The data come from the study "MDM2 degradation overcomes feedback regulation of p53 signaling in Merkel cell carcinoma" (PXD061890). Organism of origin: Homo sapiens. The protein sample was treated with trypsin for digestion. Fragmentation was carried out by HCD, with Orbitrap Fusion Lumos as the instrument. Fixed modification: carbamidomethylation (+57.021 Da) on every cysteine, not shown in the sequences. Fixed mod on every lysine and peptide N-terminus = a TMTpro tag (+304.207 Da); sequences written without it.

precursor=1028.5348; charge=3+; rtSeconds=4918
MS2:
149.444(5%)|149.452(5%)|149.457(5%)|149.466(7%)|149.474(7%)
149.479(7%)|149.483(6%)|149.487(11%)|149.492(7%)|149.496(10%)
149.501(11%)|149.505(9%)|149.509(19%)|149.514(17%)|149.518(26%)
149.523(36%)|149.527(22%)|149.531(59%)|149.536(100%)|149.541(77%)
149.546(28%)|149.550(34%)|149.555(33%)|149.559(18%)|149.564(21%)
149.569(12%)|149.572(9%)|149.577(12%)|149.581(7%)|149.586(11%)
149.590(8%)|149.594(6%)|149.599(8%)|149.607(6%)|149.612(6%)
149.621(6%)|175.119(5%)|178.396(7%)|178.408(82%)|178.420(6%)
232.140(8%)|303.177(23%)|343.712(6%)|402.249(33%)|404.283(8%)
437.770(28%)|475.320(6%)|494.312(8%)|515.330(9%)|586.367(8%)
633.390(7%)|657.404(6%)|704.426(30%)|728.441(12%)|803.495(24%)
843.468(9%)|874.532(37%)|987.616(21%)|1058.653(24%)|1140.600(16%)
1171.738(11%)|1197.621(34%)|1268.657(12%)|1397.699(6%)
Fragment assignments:
mz,ion
175.119,y1 +R
232.140,y2 +G
303.177,y3 +A
402.249,y4 +V
515.330,y5 +L
586.367,y6 +A
657.404,y7 +A
728.441,y8 +A
843.468,y9 +D
1140.600,y12 +PAE
1197.621,y13 +G
1268.657,y14 +A
1397.699,y15 +E
404.283,b1 +V
475.320,b2 +A
633.390,b4 +GT
704.426,b5 +A
803.495,b6 +V
874.532,b7 +A
987.616,b8 +L
1058.653,b9 +A
1171.738,b10 +L
Peptide candidates:
1. VAGTAVALALGGGGDGDEAGPAEDAAALVAGR (99%)
Mass error: -1.0 ppm
Share of listed intensity explained: 30%
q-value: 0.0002
Protein: tRNA (guanosine(18)-2'-O)-methyltransferase TARBP1 (TARBP1, Q13395)
Location: 163-194
Neutral mass: 3082.583 Da
Order not shown by the fragments: G3-T4, G11-D17, P21-E23